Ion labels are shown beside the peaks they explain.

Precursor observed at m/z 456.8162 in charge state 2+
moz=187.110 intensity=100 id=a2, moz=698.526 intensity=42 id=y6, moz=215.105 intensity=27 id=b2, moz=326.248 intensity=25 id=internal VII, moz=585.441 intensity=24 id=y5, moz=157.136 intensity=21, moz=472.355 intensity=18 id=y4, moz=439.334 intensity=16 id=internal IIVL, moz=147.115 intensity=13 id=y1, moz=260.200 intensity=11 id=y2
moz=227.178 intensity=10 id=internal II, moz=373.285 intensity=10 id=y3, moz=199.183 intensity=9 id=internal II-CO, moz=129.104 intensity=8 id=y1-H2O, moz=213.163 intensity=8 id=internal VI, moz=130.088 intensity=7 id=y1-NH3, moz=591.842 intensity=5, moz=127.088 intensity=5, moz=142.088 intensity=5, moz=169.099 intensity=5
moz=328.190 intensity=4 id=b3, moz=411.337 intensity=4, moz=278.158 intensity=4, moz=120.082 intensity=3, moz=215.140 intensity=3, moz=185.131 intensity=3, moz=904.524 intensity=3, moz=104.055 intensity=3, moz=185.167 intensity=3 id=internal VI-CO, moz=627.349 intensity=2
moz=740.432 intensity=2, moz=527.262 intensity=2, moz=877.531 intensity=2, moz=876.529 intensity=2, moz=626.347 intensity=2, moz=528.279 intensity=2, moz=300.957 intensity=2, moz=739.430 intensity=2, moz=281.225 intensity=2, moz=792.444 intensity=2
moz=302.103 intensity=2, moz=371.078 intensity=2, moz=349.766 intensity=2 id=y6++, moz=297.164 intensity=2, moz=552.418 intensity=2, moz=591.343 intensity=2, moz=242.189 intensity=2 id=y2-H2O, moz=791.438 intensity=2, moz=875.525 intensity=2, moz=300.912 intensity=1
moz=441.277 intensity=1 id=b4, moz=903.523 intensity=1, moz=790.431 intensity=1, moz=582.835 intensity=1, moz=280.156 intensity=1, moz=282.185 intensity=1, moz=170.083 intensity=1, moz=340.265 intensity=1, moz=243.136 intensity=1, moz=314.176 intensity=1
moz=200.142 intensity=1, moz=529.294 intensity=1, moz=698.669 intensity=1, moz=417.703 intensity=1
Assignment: DVIIVLIK
P(correct): 99%
Next best: nothing close
Modified residues: none; Elemental formula: C44H81N9O11; Calculated monoisotopic mass: 911.6056 Da; Precursor error: +13.5 ppm; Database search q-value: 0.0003; Measured neutral mass: 911.618 Da

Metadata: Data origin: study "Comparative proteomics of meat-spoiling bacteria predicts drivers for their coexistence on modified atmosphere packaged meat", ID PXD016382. Experimental condition: material: bacterial cells; medium: meat simulation medium; time: exponential growth phase. Cleavage enzyme: trypsin. The measurements used Q Exactive HF-X as the mass spectrometer and HCD for fragmentation.